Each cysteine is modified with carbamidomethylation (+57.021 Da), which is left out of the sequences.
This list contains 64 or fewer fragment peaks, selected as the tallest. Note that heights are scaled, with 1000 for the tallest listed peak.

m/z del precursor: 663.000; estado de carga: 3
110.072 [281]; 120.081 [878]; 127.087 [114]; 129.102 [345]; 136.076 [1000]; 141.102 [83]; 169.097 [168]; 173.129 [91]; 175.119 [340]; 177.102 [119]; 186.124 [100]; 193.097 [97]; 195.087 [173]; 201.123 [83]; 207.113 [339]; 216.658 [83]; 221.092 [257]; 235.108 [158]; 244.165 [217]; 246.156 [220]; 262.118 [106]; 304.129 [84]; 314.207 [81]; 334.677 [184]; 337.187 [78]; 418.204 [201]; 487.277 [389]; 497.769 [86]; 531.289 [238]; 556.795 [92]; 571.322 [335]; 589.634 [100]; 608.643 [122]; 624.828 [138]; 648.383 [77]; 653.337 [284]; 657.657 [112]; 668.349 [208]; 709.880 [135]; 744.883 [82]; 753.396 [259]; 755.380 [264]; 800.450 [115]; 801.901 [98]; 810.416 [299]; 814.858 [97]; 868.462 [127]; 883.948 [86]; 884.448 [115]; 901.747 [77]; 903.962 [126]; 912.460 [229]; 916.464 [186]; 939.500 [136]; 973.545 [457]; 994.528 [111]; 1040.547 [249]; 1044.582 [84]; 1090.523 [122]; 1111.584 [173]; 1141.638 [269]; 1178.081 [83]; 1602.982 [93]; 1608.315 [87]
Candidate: YGFNSLGHATALSHIQDR - 0.99
Mods: none
Elemental formula: C87H131N27O27
Calculated mass: 1985.9708 Da
Backbone bonds with an ion: 16 of 17
From protein: Dihydroorotate dehydrogenase (quinone), mitochondrial (A0A0F7SIS7)
Species: Phaffia rhodozyma
Stretches of unproven order: Q16-D17
Ion assignments:
* 175.119 = y1
* 418.204 = y3
* 531.289 = y4
* 668.349 = y5
* 334.677 = y5²⁺
* 755.380 = y6
* 868.462 = y7
* 939.500 = y8
* 1040.547 = y9
* 1111.584 = y10
* 624.828 = y11²⁺
* 653.337 = y12²⁺
* 709.880 = y13²⁺
* 753.396 = y14²⁺
* 810.416 = y15²⁺
* 883.948 = y16²⁺
* 589.634 = y16³⁺
* 912.460 = y17²⁺
* 608.643 = y17³⁺
* 221.092 = b2
* 744.883 = y14-NH3²⁺
* 801.901 = y15-NH3²⁺
* 193.097 = a2
* 173.129 = int(SL-CO)
* 195.087 = int(GH)
* 201.123 = int(SL)
* 262.118 = int(FN)
* 110.072 = imm H
* 120.081 = imm F
* 136.076 = imm Y
* 884.448 = y16²⁺ iso1

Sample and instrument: The sample was obtained from Phaffia rhodozyma. Sample details: strain: CBS 6938; material: cells; time: 12 h culture; extract: K-ε-GG ubiquitin remnant peptide enrichment. Digestion: trypsin. Fragmentation: HCD; instrument: Q Exactive HF-X.